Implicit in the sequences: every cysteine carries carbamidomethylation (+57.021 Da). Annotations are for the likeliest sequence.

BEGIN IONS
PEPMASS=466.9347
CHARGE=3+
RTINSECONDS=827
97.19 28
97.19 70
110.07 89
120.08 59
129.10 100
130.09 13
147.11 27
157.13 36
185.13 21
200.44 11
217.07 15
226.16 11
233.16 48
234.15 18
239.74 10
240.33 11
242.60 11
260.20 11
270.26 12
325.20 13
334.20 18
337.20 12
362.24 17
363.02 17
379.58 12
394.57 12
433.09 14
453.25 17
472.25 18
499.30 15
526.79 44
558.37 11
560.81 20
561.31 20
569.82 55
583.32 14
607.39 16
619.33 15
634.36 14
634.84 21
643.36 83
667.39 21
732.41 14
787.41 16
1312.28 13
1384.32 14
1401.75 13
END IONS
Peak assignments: 147.11 y1, 234.15 y2, 362.24 y3, 499.30 y4, 667.39 y6, 334.20 y6^2+, 569.82 y10^2+, 643.36 y11^2+, 732.41 b6, 583.32 b10^2+, 129.10 y1-H2O, 130.09 y1-NH3, 325.20 y6-H2O^2+, 560.81 y10-H2O^2+, 561.31 y10-NH3^2+, 634.36 y11-H2O^2+, 634.84 y11-NH3^2+, 233.16 a2, 337.20 internal-AHK, 472.25 internal-SRVE, 110.07 Imm-H, 120.08 Imm-F
Call: LFSRVEPAHKSK [near certain]
Modifications: none; Explained intensity: 61%; Cleavages seen: 7 of 11; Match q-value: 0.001

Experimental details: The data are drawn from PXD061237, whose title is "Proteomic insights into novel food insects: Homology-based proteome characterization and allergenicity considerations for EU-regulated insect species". Recorded for this sample: material: dried whole insect powder. The digestion used trypsin. Tandem mass spectra were obtained on Q Exactive HF.